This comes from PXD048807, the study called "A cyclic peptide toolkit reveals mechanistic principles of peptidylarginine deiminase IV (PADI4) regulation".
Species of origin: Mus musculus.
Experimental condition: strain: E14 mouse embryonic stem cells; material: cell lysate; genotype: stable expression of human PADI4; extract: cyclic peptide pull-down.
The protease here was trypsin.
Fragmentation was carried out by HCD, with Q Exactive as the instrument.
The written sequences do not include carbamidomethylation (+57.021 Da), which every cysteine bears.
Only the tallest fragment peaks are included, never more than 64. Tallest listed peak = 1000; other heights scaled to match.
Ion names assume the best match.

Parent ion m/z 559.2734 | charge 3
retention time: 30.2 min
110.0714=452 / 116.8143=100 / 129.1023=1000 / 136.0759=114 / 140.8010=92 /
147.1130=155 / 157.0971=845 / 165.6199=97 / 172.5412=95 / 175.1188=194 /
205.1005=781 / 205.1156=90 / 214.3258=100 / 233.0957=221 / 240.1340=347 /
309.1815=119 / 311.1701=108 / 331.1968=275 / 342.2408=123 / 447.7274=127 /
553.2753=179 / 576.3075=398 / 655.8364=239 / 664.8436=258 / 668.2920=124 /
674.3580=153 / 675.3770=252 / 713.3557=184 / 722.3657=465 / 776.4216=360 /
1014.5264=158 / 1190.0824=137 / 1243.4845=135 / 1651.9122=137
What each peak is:
175.1188  y1+ +R
576.3075  y5+
675.3770  y6+ +V
776.4216  y7+ +T
1014.5264  y9+ +TH
664.8436  y12++ +GKE
722.3657  y13++ +D
233.0957  b2+ +TM
655.8364  y12-H2O++
713.3557  y13-H2O++
205.1005  a2+
553.2753  parent-H2O+++
110.0714  imm(H)
Interpretation: TMDGKETHTVNSLSR, very high
PTMs: none
Elemental formula: C67H114N22O26S
Calculated mass: 1674.7995 Da
Mass error: -0.7 ppm
Intensity explained: 48%
Bonds covered: 7 of 14
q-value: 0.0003
Neutral mass: 1674.798 Da